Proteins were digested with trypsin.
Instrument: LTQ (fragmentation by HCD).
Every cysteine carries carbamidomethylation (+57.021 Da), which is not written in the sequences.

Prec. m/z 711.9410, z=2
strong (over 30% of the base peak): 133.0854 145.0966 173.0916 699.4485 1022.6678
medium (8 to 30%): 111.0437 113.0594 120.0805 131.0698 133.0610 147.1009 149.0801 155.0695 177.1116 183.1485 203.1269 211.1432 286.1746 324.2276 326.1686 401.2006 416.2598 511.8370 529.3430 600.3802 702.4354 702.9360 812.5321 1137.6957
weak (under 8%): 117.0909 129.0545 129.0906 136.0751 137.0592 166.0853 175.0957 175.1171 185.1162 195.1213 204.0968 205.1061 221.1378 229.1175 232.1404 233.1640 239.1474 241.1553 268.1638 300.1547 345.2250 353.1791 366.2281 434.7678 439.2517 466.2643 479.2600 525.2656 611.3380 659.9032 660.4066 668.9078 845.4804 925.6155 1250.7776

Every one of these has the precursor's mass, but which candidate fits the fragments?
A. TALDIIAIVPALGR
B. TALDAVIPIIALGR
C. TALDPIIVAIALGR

The answer is C. Matched b and y ions: 11 for A, 12 for B and 17 for C.

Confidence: 0.99
Labelled peaks:
145.0966: a2
173.0916: b2
175.1171: y1
183.1485: internal PI-CO
211.1432: internal PI
229.1175: internal LD
232.1404: y2
268.1638: b3-H2O
286.1746: b3
300.1547: internal ALD
324.2276: internal PII
326.1686: internal LDP
345.2250: y3
401.2006: b4
416.2598: y4
439.2517: internal LDPI
511.8370: y10(2+)
529.3430: y5
600.3802: y6
611.3380: b6
699.4485: y7
702.9360: p-H2O(2+)
812.5321: y8
925.6155: y9
1022.6678: y10
1137.6957: y11
1250.7776: y12